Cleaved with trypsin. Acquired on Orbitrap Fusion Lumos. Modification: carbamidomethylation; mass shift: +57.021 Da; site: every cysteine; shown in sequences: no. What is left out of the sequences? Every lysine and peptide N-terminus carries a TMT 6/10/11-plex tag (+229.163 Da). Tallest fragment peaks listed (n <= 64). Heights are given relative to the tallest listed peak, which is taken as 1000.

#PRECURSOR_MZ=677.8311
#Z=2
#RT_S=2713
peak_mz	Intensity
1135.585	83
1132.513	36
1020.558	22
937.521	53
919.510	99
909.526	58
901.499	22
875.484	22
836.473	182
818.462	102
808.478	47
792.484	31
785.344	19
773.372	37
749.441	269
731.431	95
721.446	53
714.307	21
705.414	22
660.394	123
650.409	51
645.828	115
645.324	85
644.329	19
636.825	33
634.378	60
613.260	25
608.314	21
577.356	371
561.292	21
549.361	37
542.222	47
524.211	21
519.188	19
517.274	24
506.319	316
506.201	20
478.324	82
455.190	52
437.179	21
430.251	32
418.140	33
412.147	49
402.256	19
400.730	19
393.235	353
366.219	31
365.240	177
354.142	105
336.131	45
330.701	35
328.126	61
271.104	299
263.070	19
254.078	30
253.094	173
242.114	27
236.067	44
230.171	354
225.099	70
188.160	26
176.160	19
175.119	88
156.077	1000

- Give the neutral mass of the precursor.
  1353.648 Da. Working: subtract the proton mass 1.00728 from the m/z, then multiply by 2.

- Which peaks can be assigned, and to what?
  y1: 156.077
y2: 271.104
y3: 418.140
y4: 519.188
b1: 393.235
b2: 506.319
b3: 577.356
b5: 749.441
b6: 836.473
b7: 937.521
y2-H2O: 253.094
y3-CH4SO: 354.142
y4-CH4SO: 455.190
y5-CH4SO: 542.222
y6-CH4SO: 613.260
y7-CH4SO: 714.307
y8-CH4SO: 785.344
b4-H2O: 660.394
b5-H2O: 731.431
b6-H2O: 818.462
b7-H2O: 919.510
b8-CH4SO: 1020.558
b9-CH4SO: 1135.585
a1: 365.240
a2: 478.324
a3: 549.361
a5: 721.446
a6: 808.478
a7: 909.526
precursor-CH4SO^2+: 645.828
int(M[Oxidation]D): 263.070
cleaved tag: 230.171

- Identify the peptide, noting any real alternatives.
  YLATASTM[Oxidation]DH (confident)

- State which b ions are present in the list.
  b1, b2, b3, b5, b6 and b7.

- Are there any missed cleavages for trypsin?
  The peptide contains none.

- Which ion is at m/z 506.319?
  That peak, m/z 506.319, is b2: the first 2 residues (YL), charge 1+.

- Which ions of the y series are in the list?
  y1, y2, y3 and y4.